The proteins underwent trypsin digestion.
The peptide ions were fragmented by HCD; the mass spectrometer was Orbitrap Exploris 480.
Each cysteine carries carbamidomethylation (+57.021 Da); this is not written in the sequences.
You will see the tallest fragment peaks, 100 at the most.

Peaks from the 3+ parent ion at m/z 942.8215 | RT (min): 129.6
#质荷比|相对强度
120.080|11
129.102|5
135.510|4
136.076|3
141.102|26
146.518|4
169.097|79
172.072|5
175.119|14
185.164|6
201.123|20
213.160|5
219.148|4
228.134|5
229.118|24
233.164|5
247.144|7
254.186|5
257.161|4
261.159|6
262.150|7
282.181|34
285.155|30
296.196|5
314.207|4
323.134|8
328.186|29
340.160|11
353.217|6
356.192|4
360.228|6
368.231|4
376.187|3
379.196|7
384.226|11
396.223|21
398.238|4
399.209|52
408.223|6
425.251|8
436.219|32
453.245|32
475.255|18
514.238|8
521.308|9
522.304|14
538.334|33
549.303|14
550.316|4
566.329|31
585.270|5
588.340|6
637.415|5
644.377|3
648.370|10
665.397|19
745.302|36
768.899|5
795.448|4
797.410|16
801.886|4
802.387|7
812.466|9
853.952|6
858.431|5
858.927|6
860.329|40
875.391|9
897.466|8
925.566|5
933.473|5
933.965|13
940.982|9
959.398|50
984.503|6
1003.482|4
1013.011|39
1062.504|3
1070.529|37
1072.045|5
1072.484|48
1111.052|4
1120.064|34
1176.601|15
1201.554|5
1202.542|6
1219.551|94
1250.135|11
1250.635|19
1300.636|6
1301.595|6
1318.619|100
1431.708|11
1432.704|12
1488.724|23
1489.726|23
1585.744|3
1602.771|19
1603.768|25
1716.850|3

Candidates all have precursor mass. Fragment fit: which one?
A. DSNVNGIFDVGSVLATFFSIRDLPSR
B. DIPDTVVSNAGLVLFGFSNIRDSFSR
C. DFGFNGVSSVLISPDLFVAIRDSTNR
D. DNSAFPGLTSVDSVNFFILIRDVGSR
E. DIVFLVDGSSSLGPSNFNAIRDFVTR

The answer is DIVFLVDGSSSLGPSNFNAIRDFVTR, option E.

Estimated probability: 99%
Marked peaks: immonium F (120.080) | y1 (175.119) | a2 (201.123) | b2 (229.118) | b3 (328.186) | int IVF (360.228) | b4 (475.255) | y4 (522.304) | b5 (588.340) | y13++ (768.899) | y14++ (797.410) | y15++ (853.952) | y16++ (897.466) | y17++ (940.982) | y18++ (984.503) | y19++ (1013.011) | y20++ (1070.529) | y21-H2O++ (1111.052) | y21++ (1120.064) | y22++ (1176.601) | y23++ (1250.135) | y23++ iso1 (1250.635)
Probable second peptide in the scan: LVTLLQEVDTIEQETIKPLDDCQK/3 at m/z 943.49, with b2 (213.160) | b3 (314.207) | y7 (875.391) | y8 (1003.482) | y13 (1603.768) | y14 (1716.850)